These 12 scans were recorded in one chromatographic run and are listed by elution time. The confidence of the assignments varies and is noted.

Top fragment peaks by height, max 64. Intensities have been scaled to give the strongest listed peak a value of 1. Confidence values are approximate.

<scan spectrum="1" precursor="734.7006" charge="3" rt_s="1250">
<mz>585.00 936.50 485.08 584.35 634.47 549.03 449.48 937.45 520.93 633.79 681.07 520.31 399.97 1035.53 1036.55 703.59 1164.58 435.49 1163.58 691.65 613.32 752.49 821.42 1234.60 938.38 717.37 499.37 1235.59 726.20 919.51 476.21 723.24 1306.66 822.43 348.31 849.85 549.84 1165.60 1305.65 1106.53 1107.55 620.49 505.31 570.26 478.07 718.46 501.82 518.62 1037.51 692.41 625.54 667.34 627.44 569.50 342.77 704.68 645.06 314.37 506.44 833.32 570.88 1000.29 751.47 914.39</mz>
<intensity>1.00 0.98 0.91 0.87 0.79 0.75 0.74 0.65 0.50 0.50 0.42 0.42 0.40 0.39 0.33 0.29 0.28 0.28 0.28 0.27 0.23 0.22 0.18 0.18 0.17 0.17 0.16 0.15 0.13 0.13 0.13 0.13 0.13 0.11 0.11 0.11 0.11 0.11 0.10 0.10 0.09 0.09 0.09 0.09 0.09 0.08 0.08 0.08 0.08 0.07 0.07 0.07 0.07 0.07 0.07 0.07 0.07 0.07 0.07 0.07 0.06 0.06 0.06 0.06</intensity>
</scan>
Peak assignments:
- y4, 505.31
- y7 +STQ, 821.42
- y8 +N(+0.98), 936.50
- y9 +V, 1035.53
- y9^2, 518.62
- y10 +A, 1106.53
- y11 +G, 1163.58
- y12 +A, 1234.60
- y13 +A, 1305.65
- b2 +(+304.21)-GH, 499.37
- b3 +Q, 627.44
- b3^2, 314.37
- b4^2 +G, 342.77
- b5^2 +N, 399.97
- b6^2 +V, 449.48
- b7^2 +A, 485.08
- b8^2 +A, 520.31
- b9^2 +G, 549.03
- b10^2 +A, 584.35
- b11^2 +V, 633.79
- b12^2 +N(+0.98), 691.65
- b15^2 +STQ, 849.85
- y6-17, 717.37
- y8-17, 919.51
- b4-17, 667.34
- y6-17+i, 718.46
- y7+i, 822.43
- y8+i, 937.45
- y9+i, 1036.55
- y12+i, 1235.59
Sequence: (+304.21)-GHQGNVAAGAVN(+0.98)STQSNER
Confidence: tentative, 60%
Runners-up: (+304.21)-GHQGNVAAGAVNSTQ(+0.98)SNER (doubtful, 15%); (+304.21)-GHQGNVAAGAVNSTQSN(+0.98)ER (doubtful, 15%)
Localization is not certain.

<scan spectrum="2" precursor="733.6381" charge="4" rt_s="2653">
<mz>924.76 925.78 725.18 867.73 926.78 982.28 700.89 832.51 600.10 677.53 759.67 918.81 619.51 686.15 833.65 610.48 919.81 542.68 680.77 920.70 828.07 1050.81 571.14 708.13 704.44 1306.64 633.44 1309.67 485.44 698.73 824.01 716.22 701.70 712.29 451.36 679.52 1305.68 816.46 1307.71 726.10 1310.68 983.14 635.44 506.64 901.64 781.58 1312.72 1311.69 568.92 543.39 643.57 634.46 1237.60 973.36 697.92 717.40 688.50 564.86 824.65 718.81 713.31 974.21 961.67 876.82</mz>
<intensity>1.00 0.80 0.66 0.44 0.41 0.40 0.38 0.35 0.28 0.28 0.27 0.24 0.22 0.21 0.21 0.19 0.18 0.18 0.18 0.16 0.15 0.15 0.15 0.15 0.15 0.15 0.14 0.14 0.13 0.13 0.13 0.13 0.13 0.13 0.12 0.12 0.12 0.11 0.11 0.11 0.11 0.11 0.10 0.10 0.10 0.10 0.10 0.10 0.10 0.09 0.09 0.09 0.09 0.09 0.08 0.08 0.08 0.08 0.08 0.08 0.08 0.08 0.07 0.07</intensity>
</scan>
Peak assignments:
- y1 +K(+304.21), 451.36
- y7^2, 759.67
- y8^2 +E, 824.01
- y9^2 +S, 867.73
- y10^2 +N, 924.76
- y11^2 +N(+0.98), 982.28
- y12^2 +H, 1050.81
- y12^3, 700.89
- b3 +(+304.21)-EAQ, 633.44
- b4 +A, 704.44
- b5 +Q, 832.51
- b6^2 +H, 485.44
- b8^2 +N(+0.98)N, 600.10
- b9^2 +S, 643.57
- b10^2 +E, 708.13
- b11^2 +F, 781.58
- b5+i, 833.65
Sequence: (+304.21)-EAQAQHN(+0.98)NSEFTEEQK(+304.21)K(+304.21)
Confidence: tentative, 60%
Runners-up: (+304.21)-EAQAQHNN(+0.98)SEFTEEQK(+304.21)K(+304.21) (doubtful, 35%)
Localization is not certain.

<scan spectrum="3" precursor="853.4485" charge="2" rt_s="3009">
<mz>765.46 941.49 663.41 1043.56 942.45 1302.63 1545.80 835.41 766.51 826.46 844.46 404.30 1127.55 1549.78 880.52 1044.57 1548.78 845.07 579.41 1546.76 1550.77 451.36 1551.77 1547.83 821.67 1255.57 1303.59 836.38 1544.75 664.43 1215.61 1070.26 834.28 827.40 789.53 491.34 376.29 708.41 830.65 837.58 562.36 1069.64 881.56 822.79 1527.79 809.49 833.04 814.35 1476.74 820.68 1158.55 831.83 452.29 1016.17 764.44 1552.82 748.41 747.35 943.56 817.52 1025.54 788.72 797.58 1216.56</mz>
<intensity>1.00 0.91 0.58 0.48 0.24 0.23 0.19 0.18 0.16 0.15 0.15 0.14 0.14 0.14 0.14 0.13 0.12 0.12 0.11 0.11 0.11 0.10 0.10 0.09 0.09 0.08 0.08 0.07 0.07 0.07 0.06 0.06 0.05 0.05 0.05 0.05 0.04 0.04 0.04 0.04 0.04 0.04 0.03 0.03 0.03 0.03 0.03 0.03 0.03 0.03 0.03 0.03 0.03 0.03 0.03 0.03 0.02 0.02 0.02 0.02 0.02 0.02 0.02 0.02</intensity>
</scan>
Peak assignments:
- y1 +K(+304.21), 451.36
- y2 +Q, 579.41
- y3 +E, 708.41
- y4 +G, 765.46
- y5 +N(+0.98), 880.52
- y6 +Y, 1043.56
- y7 +D, 1158.55
- y8 +G, 1215.61
- y9 +S, 1302.63
- b1 +(+304.21)-V, 404.30
- b2 +S, 491.34
- b4 +GD, 663.41
- b5 +Y, 826.46
- b6 +N(+0.98), 941.49
- b8 +GE, 1127.55
- b9 +Q, 1255.57
- y2-17, 562.36
- y4-17, 748.41
- y6-18, 1025.54
- a1, 376.29
- precursor-18^2, 844.46
- y1+i, 452.29
- b4+i, 664.43
- y4+i, 766.51
- b5+i, 827.40
- y5+i, 881.56
- b6+i, 942.45
- y6+i, 1044.57
- y8+i, 1216.56
- y9+i, 1303.59
Sequence: (+304.21)-VSGDYN(+0.98)GEQK(+304.21)
Confidence: confident, 99%
Runners-up: none

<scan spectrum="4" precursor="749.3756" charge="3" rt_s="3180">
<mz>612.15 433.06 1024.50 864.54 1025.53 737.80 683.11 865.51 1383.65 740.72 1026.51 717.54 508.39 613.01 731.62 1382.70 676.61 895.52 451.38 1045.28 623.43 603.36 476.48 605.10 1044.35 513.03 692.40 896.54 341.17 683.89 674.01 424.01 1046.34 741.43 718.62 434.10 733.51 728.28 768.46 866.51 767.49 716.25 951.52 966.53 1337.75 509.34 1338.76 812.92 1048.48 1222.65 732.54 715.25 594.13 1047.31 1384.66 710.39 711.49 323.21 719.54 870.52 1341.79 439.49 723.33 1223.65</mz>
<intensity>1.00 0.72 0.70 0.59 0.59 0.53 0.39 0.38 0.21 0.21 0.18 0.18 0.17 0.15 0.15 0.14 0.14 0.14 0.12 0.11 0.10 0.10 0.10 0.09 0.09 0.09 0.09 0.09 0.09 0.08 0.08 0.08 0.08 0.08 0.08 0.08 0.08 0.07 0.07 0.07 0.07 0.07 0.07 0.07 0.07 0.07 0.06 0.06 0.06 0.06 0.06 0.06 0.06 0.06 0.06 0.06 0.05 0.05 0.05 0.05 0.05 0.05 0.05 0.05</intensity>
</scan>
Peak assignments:
- y1 +K(+304.21), 451.38
- y2 +G, 508.39
- y3 +N(+0.98), 623.43
- y4 +S, 710.39
- y5 +G, 767.49
- y6 +P, 864.54
- y6^2, 433.06
- y7 +S, 951.52
- y7^2, 476.48
- y10 +PSS, 1222.65
- y10^2, 612.15
- y11^2 +E, 676.61
- b5, 895.52
- b6 +E, 1024.50
- b6^2, 513.03
- b8^2 +PS, 605.10
- b10 +SS, 1382.70
- b11^2 +P, 740.72
- b10-18^2, 683.11
- b11-18^2, 731.62
- y2+i, 509.34
- y6+i, 865.51
- b5+i, 896.54
- y10+i, 1223.65
Sequence: (+304.21)-M(+15.99)NESLEPSSSPGSN(+0.98)GK(+304.21)
Confidence: confident, 98%
Runners-up: none

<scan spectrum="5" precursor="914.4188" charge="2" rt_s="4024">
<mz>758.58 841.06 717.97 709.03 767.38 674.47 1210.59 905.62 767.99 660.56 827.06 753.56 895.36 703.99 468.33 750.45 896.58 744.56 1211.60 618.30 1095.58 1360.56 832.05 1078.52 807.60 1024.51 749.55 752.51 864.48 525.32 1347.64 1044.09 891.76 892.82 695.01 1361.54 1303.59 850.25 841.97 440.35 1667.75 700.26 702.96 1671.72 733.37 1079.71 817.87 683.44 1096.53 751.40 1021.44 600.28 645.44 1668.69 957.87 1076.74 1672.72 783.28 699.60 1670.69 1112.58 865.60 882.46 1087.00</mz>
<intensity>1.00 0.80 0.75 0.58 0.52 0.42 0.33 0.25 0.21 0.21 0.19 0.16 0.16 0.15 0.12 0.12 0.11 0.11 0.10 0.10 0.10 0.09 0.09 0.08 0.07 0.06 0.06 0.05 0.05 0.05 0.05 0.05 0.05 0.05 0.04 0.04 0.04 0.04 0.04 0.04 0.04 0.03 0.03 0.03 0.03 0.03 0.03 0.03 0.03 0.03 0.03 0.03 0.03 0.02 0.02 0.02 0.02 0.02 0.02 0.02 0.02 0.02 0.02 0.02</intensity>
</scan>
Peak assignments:
- y5, 618.30
- y9, 1021.44
- y12 +PQG, 1303.59
- y13 +G, 1360.56
- b1 +(+304.21)-Y, 468.33
- b2 +G, 525.32
- b4 +PQ, 750.45
- b5 +G, 807.60
- b6 +G, 864.48
- b7 +C(+57.02), 1024.51
- b8 +A, 1095.58
- b9 +D, 1210.59
- b10 +H, 1347.64
- b10^2, 674.47
- b11^2 +S, 717.97
- b12^2 +V, 767.38
- b13^2 +F, 841.06
- y5-18, 600.28
- b11-18^2, 709.03
- b12-18^2, 758.58
- b13-18^2, 832.05
- a1, 440.35
- precursor-18^2, 905.62
- b4+i, 751.40
- b6+i, 865.60
- b8+i, 1096.53
- b9+i, 1211.60
- y13+i, 1361.54
Sequence: (+304.21)-YGPQGGC(+57.02)ADHSVFE
Confidence: confident, 99%
Runners-up: none

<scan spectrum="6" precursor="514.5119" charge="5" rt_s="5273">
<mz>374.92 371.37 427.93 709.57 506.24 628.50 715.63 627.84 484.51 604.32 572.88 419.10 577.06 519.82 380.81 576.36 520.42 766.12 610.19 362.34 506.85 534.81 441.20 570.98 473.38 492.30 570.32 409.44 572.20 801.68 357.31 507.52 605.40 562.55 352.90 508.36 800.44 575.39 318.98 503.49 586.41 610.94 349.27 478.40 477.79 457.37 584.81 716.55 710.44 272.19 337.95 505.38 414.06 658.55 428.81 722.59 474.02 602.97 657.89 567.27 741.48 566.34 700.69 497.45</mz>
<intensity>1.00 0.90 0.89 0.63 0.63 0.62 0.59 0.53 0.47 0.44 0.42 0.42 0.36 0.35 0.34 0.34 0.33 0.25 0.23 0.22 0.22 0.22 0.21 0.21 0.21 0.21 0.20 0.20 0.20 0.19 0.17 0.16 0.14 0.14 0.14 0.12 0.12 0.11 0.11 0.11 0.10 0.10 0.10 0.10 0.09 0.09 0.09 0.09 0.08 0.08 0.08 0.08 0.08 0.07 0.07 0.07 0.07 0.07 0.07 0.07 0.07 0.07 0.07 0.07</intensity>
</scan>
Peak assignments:
- y2 +PR, 272.19
- y3^2 +K(+304.21), 352.90
- y4^2 +I, 409.44
- y8^2, 627.84
- y8^3, 419.10
- y9^2 +Y, 709.57
- y10^2 +L, 766.12
- y11^2 +A, 801.68
- y16^3, 722.59
- b2 +(+304.21)-VV, 503.49
- b3 +T, 604.32
- b4 +H, 741.48
- b4^2, 371.37
- b5^2 +L, 427.93
- b6^2 +L, 484.51
- b7^2 +A, 519.82
- b9^2 +LY, 657.89
- b10^2 +N(+0.98), 715.63
- b3-18, 586.41
- a3 or b8^2, 576.36
- b3+i, 605.40
Sequence: (+304.21)-VVTHLLALYN(+0.98)QGHIK(+304.21)PR
Confidence: confident, 98%
Runners-up: none

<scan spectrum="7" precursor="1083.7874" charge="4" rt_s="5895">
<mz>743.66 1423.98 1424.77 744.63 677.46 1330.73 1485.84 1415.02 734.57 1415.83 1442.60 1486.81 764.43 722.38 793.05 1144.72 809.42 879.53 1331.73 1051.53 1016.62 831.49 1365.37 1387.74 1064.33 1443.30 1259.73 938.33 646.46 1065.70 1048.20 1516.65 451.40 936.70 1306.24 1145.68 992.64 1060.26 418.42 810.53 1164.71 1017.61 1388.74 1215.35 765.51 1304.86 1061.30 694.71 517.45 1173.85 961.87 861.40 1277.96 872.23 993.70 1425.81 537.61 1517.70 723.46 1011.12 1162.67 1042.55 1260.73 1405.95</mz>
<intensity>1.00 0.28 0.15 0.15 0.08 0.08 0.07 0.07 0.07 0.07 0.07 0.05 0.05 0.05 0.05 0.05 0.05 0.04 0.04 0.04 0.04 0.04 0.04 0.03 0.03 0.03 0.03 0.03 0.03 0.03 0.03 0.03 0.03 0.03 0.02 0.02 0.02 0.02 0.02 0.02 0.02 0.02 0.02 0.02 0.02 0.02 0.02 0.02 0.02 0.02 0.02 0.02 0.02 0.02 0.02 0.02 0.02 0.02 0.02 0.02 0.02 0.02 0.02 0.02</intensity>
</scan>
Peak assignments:
- y1 +K(+304.21), 451.40
- y3 +PE, 677.46
- y4 +S, 764.43
- y5 +D, 879.53
- y6 +L, 992.64
- y8 +GL, 1162.67
- y11 +PPE, 1485.84
- y11^2, 743.66
- y12^2 +V, 793.05
- y19^2, 1173.85
- b1 +(+304.21)-I, 418.42
- b2 +V, 517.45
- b3 +E, 646.46
- b5 +GQ, 831.49
- b7 +GQ, 1016.62
- b10 +GAD, 1259.73
- b11 +A, 1330.73
- b12 +G, 1387.74
- b26^2 or y24^2, 1423.98
- y4+i, 765.51
- y6+i, 993.70
- b7+i, 1017.61
- b10+i, 1260.73
- b11+i, 1331.73
- y11+i, 1486.81
Sequence: (+304.21)-IVEGQGQGADAGPSADEVNNNTC(+57.02)SAVPPEGLLDSPEK(+304.21) via the M+1 peak
Confidence: leaning, 75%
Runners-up: (+304.21)-IVEGQGQGADAGPSADEVNNN(+0.98)TC(+57.02)SAVPPEGLLDSPEK(+304.21) (doubtful, 5%)
Either deamidation, or the instrument picked a heavier isotope.

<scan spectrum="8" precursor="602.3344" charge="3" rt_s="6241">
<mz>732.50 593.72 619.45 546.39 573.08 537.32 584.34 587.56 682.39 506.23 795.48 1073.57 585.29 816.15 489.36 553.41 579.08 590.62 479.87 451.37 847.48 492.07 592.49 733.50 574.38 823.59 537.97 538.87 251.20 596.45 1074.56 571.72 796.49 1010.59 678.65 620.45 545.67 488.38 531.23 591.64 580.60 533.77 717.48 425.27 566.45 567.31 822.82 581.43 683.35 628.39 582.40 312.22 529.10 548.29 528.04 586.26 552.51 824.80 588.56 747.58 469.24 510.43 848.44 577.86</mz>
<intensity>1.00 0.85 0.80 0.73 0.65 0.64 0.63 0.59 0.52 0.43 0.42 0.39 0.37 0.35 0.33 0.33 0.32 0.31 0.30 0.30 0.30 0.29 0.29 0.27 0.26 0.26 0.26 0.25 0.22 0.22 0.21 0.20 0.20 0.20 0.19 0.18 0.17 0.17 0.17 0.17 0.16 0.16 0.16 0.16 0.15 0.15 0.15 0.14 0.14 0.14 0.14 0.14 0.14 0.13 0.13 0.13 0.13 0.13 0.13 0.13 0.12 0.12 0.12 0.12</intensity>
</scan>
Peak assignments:
- y2 +HR, 312.22
- y3 +I, 425.27
- y4 +Q, 553.41
- y5 +E, 682.39
- y6 +L, 795.48
- y7^2 +Y, 479.87
- y8 +N(+0.98), 1073.57
- y8^2, 537.32
- y9^2 +I, 593.72
- b3 +(+304.21)-NSL, 619.45
- b4 +I, 732.50
- b5 +N(+0.98), 847.48
- b6 +Y, 1010.59
- b10^2, 747.58
- b11^2 +H, 816.15
- b2 or b6^2, 506.23
- precursor-18^3, 596.45
- b3+i, 620.45
- y5+i, 683.35
- b4+i, 733.50
- y6+i, 796.49
- b5+i, 848.44
- y8+i, 1074.56
Sequence: (+304.21)-NSLIN(+0.98)YLEQIHR
Confidence: confident, 99%
Runners-up: none

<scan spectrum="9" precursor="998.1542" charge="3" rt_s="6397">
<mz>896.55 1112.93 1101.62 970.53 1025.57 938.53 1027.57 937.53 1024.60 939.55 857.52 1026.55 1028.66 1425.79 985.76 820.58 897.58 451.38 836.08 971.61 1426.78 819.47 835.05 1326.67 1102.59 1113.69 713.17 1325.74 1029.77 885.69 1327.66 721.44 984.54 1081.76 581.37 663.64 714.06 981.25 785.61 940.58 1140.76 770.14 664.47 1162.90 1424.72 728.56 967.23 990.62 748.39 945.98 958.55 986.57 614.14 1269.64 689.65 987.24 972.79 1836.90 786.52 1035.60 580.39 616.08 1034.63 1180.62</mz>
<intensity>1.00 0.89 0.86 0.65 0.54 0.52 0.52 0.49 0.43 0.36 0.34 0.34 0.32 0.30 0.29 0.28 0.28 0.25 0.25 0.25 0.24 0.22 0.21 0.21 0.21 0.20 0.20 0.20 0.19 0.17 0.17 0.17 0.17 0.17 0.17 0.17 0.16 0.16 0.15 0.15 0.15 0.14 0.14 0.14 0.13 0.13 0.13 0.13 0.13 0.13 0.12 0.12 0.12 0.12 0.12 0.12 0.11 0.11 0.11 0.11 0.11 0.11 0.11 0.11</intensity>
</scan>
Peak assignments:
- y1 +K(+304.21), 451.38
- y2 +E, 580.39
- y5 +PME, 937.53
- y6 +S, 1024.60
- b4, 748.39
- b5 +A, 819.47
- b10, 1424.72
- b10^2, 713.17
- b12^2 +GG, 770.14
- y8^2 or b9^2, 663.64
- y8 or b9, 1325.74
Sequence: (+304.21)-TN(+0.98)NIAYEDVVGGEDWSPMEEK(+304.21)
Confidence: tentative, 45%
Runners-up: (+304.21)-TNN(+0.98)IAYEDVVGGEDWSPMEEK(+304.21) (tentative, 45%)
Localization is not certain.

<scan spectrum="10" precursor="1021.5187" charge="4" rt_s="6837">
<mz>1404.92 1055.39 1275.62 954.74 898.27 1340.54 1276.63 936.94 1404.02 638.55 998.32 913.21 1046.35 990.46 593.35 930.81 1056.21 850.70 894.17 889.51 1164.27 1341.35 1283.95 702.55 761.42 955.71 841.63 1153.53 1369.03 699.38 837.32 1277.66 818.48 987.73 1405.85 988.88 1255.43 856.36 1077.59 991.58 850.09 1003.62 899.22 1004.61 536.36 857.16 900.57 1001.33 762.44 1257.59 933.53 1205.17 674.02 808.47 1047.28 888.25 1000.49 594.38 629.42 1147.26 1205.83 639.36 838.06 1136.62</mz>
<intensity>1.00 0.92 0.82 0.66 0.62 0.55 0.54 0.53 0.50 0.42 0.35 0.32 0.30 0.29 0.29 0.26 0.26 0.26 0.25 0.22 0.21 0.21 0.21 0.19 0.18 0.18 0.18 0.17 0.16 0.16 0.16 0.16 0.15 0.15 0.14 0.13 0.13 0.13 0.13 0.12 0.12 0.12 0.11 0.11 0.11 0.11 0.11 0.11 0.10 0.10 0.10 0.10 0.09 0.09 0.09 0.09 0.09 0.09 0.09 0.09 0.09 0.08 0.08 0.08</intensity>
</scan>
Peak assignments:
- y4, 536.36
- y5 +G, 593.35
- y7 +PA, 761.42
- y8 +G, 818.48
- y9 +N(+0.98), 933.53
- y10 +G, 990.46
- y11 +S, 1077.59
- y13 +PT, 1275.62
- y13^2, 638.55
- y14^2 +A, 674.02
- y15^2 +G, 702.55
- y18^2 +TGI, 838.06
- y21^2 +PSD, 987.73
- b12^2, 841.63
- b13^2 +I, 898.27
- b14^2 +L, 954.74
- b15^2 +S, 998.32
- b16^2 +N, 1055.39
- b18^2 +PS, 1147.26
- b20^2 +DT, 1255.43
- b21^2 +G, 1283.95
- b22^2 +I, 1340.54
- b23^2 +G, 1369.03
- b24^2 +A, 1404.02
- y13-18, 1257.59
- y5+i, 594.38
- y7+i, 762.44
- y10+i, 991.58
- y13+i, 1276.63
Sequence: (+304.21)-LIVGFPEYGHTYILSNPSDTGIGAPTSGN(+0.98)GPAGPYTR via the M+1 peak
Confidence: fairly confident, 90%
Runners-up: none

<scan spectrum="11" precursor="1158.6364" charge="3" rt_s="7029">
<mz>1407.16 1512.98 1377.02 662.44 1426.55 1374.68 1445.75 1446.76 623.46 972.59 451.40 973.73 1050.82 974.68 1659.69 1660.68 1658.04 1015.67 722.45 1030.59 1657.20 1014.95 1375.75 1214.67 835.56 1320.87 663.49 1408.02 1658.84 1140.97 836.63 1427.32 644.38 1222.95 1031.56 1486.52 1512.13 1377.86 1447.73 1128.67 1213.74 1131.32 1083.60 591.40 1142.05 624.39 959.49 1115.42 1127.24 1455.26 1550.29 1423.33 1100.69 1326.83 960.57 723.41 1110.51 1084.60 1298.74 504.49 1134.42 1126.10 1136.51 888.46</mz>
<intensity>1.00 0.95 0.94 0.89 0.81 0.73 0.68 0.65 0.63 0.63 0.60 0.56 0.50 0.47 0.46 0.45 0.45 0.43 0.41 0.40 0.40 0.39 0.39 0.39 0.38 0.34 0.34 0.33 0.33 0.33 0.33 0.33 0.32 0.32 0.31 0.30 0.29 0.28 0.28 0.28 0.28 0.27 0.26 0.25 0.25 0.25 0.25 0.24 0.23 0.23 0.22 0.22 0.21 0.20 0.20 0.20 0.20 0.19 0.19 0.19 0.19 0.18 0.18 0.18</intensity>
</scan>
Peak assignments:
- y1 +K(+304.21), 451.40
- y3 +GD, 623.46
- y4 +V, 722.45
- y5 +L, 835.56
- y6 +H, 972.59
- y7 +Q, 1100.69
- y8 +L, 1213.74
- y9 +L, 1326.83
- y16^2, 1050.82
- y17^2 +E, 1115.42
- y20^2 +GSA, 1222.95
- y24^2, 1407.16
- y28^2, 1550.29
- b3 +(+304.21)-AGA, 504.49
- b4 +S, 591.40
- b5 +A, 662.44
- b7 +PE, 888.46
- b8 +A, 959.49
- b9 +A, 1030.59
- b13, 1374.68
- b14 +A, 1445.75
- b21^2, 1131.32
- b25^2, 1377.02
- b26^2 +V, 1426.55
- b27^2 +G, 1455.26
- y7-17, 1083.60
- b5-18, 644.38
- y15^2 or y27^3, 1014.95
- y3+i, 624.39
- b5+i, 663.49
- b9+i, 1031.56
- y7-17+i, 1084.60
- b13+i, 1375.75
- b14+i, 1446.76
Sequence: (+304.21)-AGASAPEAAGSAEAPLQ(+0.98)YSLLLQHLVGDK(+304.21)
Confidence: leaning, 75%
Runners-up: (+304.21)-AGASAPEAAGSAEAPLQYSLLLQHLVGDK(+304.21) via the M+1 peak (doubtful, 10%)

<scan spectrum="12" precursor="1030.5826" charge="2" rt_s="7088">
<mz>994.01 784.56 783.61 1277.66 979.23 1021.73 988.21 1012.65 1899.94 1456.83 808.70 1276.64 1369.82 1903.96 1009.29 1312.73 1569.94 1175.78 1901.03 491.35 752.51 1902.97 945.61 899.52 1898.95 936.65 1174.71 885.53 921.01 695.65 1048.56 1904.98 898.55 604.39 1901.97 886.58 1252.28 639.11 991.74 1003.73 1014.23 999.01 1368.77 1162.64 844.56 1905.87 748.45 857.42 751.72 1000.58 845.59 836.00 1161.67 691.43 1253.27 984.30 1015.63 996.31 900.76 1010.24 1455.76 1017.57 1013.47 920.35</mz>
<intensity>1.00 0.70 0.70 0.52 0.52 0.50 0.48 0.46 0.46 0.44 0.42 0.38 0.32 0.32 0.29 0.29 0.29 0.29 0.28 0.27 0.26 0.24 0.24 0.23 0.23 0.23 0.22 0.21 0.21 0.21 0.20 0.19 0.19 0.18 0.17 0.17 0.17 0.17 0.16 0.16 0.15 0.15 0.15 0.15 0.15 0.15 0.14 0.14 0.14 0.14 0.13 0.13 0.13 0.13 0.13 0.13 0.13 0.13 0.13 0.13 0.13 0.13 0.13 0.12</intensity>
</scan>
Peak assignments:
- y7, 783.61
- y8 +D, 898.55
- y10 +FE, 1174.71
- y12 +GH, 1368.77
- y13 +S, 1455.76
- b2 +(+304.21)-GE, 491.35
- b3 +L, 604.39
- b4 +S, 691.43
- b5 +G, 748.45
- b6 +H, 885.53
- b8 +FE, 1161.67
- b9 +D, 1276.64
- b9^2, 639.11
- b10^2 +L, 695.65
- b12^2 +LL, 808.70
- a6, 857.42
Sequence: (+304.21)-GELSGHFEDLLLAVVR via the M+1 peak
Confidence: confident, 99%
Runners-up: none

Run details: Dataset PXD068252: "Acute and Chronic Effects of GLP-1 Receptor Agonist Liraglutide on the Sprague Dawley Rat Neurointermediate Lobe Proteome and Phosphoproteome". The sample comes from Rattus norvegicus. Sample conditions: material: neurointermediate lobe of pituitary; strain: Sprague Dawley; fraction: 12. Proteins were proteolysed with trypsin. Precursors were fragmented using CID; instrument: Orbitrap Fusion Lumos. Expect fragment mass errors of up to 0.5 m/z.